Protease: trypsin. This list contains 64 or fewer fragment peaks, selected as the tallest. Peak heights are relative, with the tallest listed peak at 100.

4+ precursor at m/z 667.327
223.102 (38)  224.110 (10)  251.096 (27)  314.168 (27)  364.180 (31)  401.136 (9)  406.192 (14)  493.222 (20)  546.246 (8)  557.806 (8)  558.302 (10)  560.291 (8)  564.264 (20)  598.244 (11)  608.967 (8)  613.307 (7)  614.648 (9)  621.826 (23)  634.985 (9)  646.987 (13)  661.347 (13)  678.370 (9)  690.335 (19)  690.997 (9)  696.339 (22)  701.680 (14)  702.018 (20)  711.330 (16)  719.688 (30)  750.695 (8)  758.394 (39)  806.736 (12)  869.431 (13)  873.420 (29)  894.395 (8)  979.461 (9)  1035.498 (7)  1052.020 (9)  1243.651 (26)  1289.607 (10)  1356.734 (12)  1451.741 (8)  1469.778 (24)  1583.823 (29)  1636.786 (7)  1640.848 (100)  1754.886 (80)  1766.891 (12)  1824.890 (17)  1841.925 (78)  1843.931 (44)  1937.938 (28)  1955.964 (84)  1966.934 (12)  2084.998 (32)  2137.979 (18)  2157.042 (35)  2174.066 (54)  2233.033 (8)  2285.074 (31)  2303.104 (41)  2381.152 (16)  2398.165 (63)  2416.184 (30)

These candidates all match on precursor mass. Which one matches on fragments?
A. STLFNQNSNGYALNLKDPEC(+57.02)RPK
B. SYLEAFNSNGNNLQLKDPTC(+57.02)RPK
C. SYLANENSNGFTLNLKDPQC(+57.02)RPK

B fits best. Looking at matched b and y ions, we get 2 for A, 23 for B and 6 for C.

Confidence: 99%
Marked peaks: 560.291 is y(4), 661.347 is y(5), 758.394 is y(6), 873.420 is y(7), 557.806 is y(9)++, 621.826 is y(10)++, 678.370 is y(11)++, 1469.778 is y(12), 1583.823 is y(13), 1640.848 is y(14), 1754.886 is y(15), 1841.925 is y(16), 614.648 is y(16)+++, 1955.964 is y(17), 1052.020 is y(18)++, 701.680 is y(18)+++, 2174.066 is y(19), 2303.104 is y(20), 2416.184 is y(21), 364.180 is b(3), 493.222 is b(4), 564.264 is b(5), 711.330 is b(6), 869.431 is y(15)-NH3++, 1824.890 is y(16)-NH3, 1937.938 is y(17)-H2O, 2084.998 is y(18)-H2O, 2157.042 is y(19)-NH3, 2285.074 is y(20)-H2O, 2398.165 is y(21)-H2O, 546.246 is b(5)-H2O, 894.395 is b(8)-H2O, 223.102 is a(2), 314.168 is int(LEA), 406.192 is int(YLE), 702.018 is y(18)+++ isotope